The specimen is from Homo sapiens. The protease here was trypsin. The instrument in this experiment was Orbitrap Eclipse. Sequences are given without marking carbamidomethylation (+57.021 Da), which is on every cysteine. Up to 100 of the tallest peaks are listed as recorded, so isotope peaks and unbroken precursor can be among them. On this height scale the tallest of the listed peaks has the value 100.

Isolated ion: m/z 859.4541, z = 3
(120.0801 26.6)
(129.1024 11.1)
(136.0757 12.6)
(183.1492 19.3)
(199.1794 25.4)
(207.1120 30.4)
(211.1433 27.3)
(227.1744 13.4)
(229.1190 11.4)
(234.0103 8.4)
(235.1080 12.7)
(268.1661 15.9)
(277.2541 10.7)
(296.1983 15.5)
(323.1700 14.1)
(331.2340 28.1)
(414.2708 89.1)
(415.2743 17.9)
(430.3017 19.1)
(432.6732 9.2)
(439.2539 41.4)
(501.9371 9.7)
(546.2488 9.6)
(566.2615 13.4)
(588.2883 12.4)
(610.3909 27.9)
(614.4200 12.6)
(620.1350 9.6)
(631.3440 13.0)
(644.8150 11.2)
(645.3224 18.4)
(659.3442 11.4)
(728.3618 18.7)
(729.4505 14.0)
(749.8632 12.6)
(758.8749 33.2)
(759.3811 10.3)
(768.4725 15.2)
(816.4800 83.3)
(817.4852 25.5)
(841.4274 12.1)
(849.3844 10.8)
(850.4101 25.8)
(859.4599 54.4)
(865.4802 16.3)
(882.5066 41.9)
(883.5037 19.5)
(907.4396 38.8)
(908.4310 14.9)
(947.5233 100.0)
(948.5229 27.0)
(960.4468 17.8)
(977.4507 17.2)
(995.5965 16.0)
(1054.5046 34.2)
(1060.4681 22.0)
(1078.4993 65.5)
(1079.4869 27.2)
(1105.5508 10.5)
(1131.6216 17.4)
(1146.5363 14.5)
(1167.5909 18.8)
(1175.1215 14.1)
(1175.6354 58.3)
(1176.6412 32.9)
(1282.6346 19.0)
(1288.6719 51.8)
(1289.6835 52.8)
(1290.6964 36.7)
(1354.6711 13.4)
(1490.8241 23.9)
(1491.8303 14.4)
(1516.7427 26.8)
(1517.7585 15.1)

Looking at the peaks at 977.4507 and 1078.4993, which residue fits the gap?
Observed 101.0486, residue mass 101.0477, matched to threonine (T).

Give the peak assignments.
120.0801 is immonium F | 129.1024 is y1-H2O | 136.0757 is immonium Y | 207.1120 is a2 | 235.1080 is b2 | 331.2340 is y3 | 430.3017 is y4 | 439.2539 is int PLLD | 614.4200 is y6 | 644.8150 is b11^2 | 729.4505 is y7 | 749.8632 is b13-H2O^2 | 758.8749 is b13^2 | 759.3811 is b13^2+i | 816.4800 is y8 | 817.4852 is y8+i | 849.3844 is b7 | 947.5233 is y9 | 948.5229 is y9+i | 977.4507 is b8 | 1078.4993 is b9 | 1175.6354 is y11 | 1176.6412 is y11+i | 1288.6719 is parent^2 | 1516.7427 is b13 | 1517.7585 is b13+i

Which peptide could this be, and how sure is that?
{"SFYNVHTQTPLLDLMSDALVLAK": "secure, 99%"}

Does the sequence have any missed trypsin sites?
Zero missed sites.

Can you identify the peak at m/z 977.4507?
You are looking at b8 at m/z 977.4507, which corresponds to the first 8 residues (SFYNVHTQ), charge 1+.